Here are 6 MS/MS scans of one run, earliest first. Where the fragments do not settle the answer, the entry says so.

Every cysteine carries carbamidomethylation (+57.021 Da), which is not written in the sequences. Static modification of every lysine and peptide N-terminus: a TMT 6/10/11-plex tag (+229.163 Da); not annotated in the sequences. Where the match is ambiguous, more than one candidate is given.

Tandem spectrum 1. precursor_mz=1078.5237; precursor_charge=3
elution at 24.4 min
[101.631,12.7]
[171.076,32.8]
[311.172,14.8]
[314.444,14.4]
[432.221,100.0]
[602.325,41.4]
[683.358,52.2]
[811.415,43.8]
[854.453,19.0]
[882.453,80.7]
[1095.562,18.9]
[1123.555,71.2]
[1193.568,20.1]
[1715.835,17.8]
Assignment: GPP(ox)GEAGAP(ox)GAP(ox)GPAGPQGQLGSQGFNGLP(ox)GSR
Certainty: 0.35
Lower-ranked matches: anything else - 0.65
Identified fragments: 432.221 y4, 602.325 y6, 1715.835 y17, 683.358 b5, 811.415 b7, 882.453 b8, 1123.555 b11, 854.453 a8, 1095.562 a11, 171.076 internal P(ox)G

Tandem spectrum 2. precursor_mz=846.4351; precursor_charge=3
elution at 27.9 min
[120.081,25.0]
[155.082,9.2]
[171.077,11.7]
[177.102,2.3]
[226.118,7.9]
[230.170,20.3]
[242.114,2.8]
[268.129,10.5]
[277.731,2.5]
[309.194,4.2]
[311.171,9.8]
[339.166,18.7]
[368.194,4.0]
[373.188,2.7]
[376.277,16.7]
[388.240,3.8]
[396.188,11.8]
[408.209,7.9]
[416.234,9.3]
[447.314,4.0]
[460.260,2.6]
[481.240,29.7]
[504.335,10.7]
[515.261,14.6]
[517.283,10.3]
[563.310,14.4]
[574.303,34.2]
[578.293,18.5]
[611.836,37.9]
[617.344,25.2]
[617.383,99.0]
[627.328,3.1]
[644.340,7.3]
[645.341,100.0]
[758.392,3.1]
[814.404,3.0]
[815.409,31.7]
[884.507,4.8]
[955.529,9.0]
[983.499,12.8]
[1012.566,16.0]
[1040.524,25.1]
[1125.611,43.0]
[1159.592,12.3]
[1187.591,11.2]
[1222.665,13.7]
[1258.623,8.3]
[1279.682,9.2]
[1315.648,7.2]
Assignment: GEVGAPGPAGFAGPP(ox)GGNGQP(ox)GAK
Certainty: 0.25
Lower-ranked matches: GEVGAP(ox)GPAGFAGPPGGNGQP(ox)GAK - 0.10; anything else - 0.65
Too few site-determining ions to place the modification firmly.
Identified fragments, assuming the first: 376.277 y1, 447.314 y2, 504.335 y3, 617.383 y4, 309.194 y4^2, 758.392 y14^2, 983.499 y20^2, 416.234 b2, 388.240 a2, 226.118 internal GAP, 242.114 internal P(ox)GA, 268.129 internal GPP(ox), 339.166 internal AGPP(ox), 373.188 internal PAGF, 120.081 Imm-F, 230.170 tag ion

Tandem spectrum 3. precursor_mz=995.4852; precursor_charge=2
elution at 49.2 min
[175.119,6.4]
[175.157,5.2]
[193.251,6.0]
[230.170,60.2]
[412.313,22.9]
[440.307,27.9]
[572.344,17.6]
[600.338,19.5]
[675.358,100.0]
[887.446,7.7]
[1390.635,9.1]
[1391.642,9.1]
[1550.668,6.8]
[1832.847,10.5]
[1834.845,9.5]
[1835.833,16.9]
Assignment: PLCPSMSTPDGWGVTR
Certainty: 0.90
Identified fragments: 175.119 y1, 675.358 y6, 887.446 y8, 1390.635 y13, 1550.668 y14, 440.307 b2, 600.338 b3, 412.313 a2, 572.344 a3, 230.170 tag ion, 1391.642 y13+i

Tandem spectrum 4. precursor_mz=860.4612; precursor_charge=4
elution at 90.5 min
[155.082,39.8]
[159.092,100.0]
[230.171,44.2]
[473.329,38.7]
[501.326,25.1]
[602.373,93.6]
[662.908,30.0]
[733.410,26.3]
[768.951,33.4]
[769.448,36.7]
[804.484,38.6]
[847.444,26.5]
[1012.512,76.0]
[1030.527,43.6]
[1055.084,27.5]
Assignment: TLGTPDESIWPGVTSMPDYKPSFPK as its M+1 isotope
Certainty: 0.90
Identified fragments: 473.329 y2, 804.484 y5, 662.908 y7^2, 768.951 y9^2, 1055.084 y15^2, 501.326 b3, 602.373 b4, 1030.527 b8, 1012.512 b8-H2O, 155.082 internal PG, 733.410 internal PDYK, 159.092 Imm-W, 230.171 tag ion, 769.448 y9^2+i

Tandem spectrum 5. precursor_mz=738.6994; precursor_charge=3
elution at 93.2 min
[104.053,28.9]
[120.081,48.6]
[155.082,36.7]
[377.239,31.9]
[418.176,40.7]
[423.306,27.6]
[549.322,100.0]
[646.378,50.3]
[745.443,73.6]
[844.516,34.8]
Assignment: FTAPVVPSSFNFGGSAPGMN as its M+1 isotope
Certainty: 0.90
Identified fragments: 418.176 y4, 377.239 b1, 549.322 b3, 646.378 b4, 745.443 b5, 844.516 b6, 155.082 internal PG, 104.053 Imm-M, 120.081 Imm-F

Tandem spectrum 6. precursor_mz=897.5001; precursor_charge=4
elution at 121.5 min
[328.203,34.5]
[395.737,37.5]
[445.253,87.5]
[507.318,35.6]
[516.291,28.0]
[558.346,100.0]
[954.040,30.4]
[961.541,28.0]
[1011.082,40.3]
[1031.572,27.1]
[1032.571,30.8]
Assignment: LTNPYAAALTSYALANADSLDKEILMK as its M+2 isotope
Certainty: 0.55
Lower-ranked matches: anything else - 0.45
Identified fragments: 507.318 y2, 558.346 b3, 1031.572 b8, 1032.571 b8+i

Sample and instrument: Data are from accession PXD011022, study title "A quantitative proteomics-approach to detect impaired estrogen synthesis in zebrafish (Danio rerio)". Species: Danio rerio. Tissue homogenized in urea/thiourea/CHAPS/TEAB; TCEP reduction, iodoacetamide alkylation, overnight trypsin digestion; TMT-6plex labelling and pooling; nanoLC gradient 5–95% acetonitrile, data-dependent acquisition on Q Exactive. Sample conditions: material: testis; time: 21 days exposure. Digestion was done with trypsin. Run on Q Exactive.